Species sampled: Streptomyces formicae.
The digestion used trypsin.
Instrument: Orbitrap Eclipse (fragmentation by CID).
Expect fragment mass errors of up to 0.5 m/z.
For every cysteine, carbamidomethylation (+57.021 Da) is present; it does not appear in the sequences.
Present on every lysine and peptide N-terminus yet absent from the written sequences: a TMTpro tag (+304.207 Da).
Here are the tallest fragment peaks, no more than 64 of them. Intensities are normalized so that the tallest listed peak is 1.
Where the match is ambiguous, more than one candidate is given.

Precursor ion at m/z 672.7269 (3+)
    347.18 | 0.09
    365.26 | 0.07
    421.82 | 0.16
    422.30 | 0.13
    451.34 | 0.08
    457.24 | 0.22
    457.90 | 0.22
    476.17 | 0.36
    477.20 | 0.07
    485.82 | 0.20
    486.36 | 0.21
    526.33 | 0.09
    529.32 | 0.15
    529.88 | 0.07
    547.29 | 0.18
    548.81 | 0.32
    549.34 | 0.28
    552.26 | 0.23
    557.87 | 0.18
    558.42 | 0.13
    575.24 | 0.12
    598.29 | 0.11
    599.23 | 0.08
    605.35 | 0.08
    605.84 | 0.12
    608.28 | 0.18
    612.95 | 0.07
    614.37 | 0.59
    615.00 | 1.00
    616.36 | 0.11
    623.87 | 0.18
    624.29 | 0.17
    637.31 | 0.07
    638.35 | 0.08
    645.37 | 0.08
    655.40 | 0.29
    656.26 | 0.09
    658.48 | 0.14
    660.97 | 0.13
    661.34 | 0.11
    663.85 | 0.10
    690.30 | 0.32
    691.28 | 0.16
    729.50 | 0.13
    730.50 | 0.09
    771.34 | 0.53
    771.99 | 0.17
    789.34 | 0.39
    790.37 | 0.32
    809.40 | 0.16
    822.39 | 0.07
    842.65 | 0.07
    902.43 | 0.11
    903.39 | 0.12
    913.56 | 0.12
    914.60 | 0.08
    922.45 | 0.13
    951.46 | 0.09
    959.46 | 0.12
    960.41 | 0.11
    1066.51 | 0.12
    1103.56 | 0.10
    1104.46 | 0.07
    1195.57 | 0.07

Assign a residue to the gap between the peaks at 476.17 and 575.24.
Observed 99.07, residue mass 99.07, matched to valine (V).

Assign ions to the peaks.
476.17 [y4], 575.24 [y5], 690.30 [y6], 789.34 [y7], 902.43 [y8], 959.46 [y9], 1103.56 [y11], 552.26 [y11++], 616.36 [b3], 729.50 [b4], 365.26 [b4++], 842.65 [b5], 913.56 [b6], 529.32 [b8++], 557.87 [b9++], 614.37 [b10++], 663.85 [b11++], 771.34 [b13++], 548.81 [b9-H2O++], 605.35 [b10-H2O++], 477.20 [y4 M+1], 691.28 [y6 M+1], 914.60 [b6 M+1], 1104.46 [y11 M+1]

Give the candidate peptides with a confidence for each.
VLVLLAGSGIVDVDADR (confidence 99%)

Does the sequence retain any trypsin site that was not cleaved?
No missed sites.